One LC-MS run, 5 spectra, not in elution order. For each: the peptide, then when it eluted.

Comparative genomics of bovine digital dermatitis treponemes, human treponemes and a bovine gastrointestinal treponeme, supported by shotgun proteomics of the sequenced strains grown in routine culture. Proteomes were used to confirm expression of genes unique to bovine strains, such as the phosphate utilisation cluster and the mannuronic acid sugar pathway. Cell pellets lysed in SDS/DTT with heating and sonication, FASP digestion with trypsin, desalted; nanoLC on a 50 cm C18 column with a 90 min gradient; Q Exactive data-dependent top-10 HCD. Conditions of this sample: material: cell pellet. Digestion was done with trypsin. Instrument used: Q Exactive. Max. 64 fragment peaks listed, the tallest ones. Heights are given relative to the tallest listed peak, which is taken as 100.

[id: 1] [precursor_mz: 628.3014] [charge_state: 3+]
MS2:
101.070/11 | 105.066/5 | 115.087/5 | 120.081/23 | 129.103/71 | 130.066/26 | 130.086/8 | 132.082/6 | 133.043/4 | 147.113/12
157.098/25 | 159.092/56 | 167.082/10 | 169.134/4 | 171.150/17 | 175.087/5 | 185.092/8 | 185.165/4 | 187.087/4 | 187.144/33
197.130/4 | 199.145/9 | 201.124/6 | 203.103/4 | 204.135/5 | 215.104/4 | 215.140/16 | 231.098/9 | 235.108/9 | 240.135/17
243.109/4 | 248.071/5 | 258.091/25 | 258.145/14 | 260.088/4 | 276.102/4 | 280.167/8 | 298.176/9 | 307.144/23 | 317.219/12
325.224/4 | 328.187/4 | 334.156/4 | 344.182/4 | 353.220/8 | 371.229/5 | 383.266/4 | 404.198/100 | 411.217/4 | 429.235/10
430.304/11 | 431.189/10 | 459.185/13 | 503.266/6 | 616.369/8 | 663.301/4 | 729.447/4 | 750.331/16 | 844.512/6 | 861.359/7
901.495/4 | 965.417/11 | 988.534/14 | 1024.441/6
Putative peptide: GVTLVDFWSQSC(+57.02)VPC(+57.02)K - 99%
Explained peaks:
ion	m/z
imm Q	101.070
imm F	120.081
a2	129.103
y1-NH3	130.086
imm C(cam)	133.043
y1	147.113
b2	157.098
imm W	159.092
internal-VP-CO	169.134
internal-TL-CO	187.144
internal-VP	197.130
internal-VT	201.124
internal-VD	215.104
internal-TL	215.140
b3-H2O	240.135
internal-SC(+57.02)	248.071
internal-PC(+57.02)	258.091
b3	258.145
y2	307.144
internal-LVD	328.187
internal-FW	334.156
b4-H2O	353.220
b4	371.229
y3	404.198
y7-NH3^2	431.189
y4	503.266
y5	663.301
y6	750.331
y7-NH3	861.359
y8	965.417
Likely co-fragmented peptide: VVTEIQNISGDIADIGLK, 3+, precursor 629.02. Ions: b2 199.145, y3 317.219, b4 429.235, y4 430.304, y6 616.369, y9 901.495, y10 988.534
Recorded at 67.3 min

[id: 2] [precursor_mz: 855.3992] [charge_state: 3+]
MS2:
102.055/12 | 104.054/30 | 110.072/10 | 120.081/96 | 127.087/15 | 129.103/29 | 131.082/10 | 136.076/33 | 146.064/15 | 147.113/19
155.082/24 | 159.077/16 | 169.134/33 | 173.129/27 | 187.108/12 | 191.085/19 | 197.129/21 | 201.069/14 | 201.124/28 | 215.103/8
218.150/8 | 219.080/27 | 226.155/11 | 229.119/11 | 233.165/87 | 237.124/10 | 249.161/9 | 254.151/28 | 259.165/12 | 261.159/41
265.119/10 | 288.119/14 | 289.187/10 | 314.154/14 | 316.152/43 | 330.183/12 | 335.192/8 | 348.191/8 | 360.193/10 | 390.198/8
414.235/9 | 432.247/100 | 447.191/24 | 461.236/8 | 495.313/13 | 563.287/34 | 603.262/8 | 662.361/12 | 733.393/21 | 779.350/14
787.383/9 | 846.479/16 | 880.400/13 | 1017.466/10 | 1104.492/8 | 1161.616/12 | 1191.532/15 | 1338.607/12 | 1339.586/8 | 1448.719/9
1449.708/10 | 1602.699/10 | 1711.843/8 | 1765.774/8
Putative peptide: MSLDVGPVYTYFSSHTTNSSENK - 99%
Explained peaks:
ion	m/z
imm E	102.055
imm M	104.054
imm H	110.072
imm F	120.081
y1-H2O	129.103
y2^2	131.082
imm Y	136.076
y1	147.113
a2	191.085
b2-H2O	201.069
b2	219.080
internal-VGP	254.151
y2	261.159
b3-H2O	314.154
internal-SLD	316.152
internal-PVY	360.193
y3	390.198
b4	447.191
y7	779.350
y8	880.400
y9	1017.466
y10	1104.492
y11	1191.532
y12	1338.607
y14	1602.699
y15	1765.774
Likely co-fragmented peptide: FISAESEVLAVMPSTK, 2+, precursor 854.95. Ions: y3 335.192, b3 348.191, y4 432.247, y5 563.287, y7 733.393, y8 846.479, y11 1161.616
Recorded at 62.1 min

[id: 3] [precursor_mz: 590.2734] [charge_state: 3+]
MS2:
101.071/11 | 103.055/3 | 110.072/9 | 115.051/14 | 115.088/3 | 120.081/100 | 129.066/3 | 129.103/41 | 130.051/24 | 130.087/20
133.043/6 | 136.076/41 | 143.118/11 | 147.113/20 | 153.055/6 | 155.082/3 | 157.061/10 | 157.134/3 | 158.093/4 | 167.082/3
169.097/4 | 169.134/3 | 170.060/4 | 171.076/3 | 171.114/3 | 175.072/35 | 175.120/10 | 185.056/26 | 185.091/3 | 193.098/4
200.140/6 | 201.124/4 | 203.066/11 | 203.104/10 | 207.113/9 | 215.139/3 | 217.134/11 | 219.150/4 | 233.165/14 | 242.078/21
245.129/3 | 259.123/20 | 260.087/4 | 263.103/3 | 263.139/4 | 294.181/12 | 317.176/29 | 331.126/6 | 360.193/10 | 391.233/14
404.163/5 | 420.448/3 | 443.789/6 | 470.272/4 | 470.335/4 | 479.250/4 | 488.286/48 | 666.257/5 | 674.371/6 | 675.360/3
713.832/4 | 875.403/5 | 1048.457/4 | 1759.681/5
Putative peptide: DSGAVFDC(+57.02)KDWPPFK - 99%
Explained peaks:
ion	m/z
internal-GA-CO	101.071
imm F	120.081
internal-GA	129.066
y1-H2O	129.103
y1-NH3	130.087
imm C(cam)	133.043
internal-AV-CO	143.118
y1	147.113
internal-AV	171.114
a2	175.072
b2-H2O	185.056
b2	203.066
internal-PF-CO	217.134
b3-H2O	242.078
internal-PF	245.129
b3	260.087
internal-FD	263.103
y2	294.181
b4	331.126
y3	391.233
internal-DC(+57.02)K	404.163
y4	488.286
y5	674.371
Recorded at 59.5 min

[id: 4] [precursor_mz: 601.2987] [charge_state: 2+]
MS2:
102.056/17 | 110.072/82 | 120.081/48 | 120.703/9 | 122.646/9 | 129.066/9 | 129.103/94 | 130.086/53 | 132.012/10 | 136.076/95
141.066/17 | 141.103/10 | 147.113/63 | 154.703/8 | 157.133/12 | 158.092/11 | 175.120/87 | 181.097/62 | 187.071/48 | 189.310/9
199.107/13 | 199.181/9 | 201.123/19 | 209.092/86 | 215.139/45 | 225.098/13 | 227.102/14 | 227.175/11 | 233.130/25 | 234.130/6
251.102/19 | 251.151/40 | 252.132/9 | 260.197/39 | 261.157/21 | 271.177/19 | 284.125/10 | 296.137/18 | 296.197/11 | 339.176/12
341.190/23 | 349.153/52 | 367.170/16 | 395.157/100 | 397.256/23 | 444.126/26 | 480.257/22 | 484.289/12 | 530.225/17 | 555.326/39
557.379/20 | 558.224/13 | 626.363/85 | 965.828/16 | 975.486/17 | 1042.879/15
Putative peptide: EPADYAASHLK - 99%
Explained peaks:
ion	m/z
a1	102.056
imm H	110.072
y1-H2O	129.103
y1-NH3	130.086
imm Y	136.076
y1	147.113
internal-AD	187.071
a2	199.107
b2-H2O	209.092
internal-SH	225.098
b2	227.102
internal-HL	251.151
y2	260.197
internal-PAD	284.125
internal-ASH	296.137
b4-H2O	395.157
y3	397.256
y4	484.289
y5	555.326
b5-H2O	558.224
y6	626.363
y9	975.486
Recorded at 27.0 min

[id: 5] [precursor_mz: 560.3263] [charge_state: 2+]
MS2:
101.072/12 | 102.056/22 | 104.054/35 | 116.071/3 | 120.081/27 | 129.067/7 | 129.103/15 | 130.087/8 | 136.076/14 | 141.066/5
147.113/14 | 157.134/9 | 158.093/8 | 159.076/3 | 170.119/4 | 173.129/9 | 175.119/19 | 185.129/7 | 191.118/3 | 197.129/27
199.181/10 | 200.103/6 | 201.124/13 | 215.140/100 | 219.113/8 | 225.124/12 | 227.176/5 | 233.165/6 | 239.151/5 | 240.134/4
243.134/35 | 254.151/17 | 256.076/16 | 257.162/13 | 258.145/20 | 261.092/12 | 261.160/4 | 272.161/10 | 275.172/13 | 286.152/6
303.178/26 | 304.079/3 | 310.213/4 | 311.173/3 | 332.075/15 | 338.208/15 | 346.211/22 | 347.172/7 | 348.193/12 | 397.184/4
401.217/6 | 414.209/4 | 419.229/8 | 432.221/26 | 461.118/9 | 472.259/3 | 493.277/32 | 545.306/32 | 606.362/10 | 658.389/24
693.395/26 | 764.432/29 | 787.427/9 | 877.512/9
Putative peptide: ELLASIFAQK - 99%
Explained peaks:
ion	m/z
imm Q	101.072
a1	102.056
imm F	120.081
y1-H2O	129.103
y1-NH3	130.087
internal-AS-H2O	141.066
y1	147.113
internal-LA-CO	157.134
internal-AS	159.076
internal-SI-CO	173.129
internal-LA	185.129
internal-FA-CO	191.118
internal-LL-CO	199.181
internal-AQ	200.103
internal-SI	201.124
a2	215.140
internal-FA	219.113
b2-H2O	225.124
internal-LL	227.176
internal-IF-CO	233.165
b2	243.134
internal-LAS-H2O	254.151
y2-H2O	257.162
y2-NH3	258.145
internal-IF	261.160
internal-LAS	272.161
y2	275.172
b3-H2O	338.208
y3	346.211
internal-FAQ	347.172
internal-SIF	348.193
internal-ASIF	419.229
y4	493.277
y5	606.362
y6	693.395
y7	764.432
y8	877.512
Recorded at 60.4 min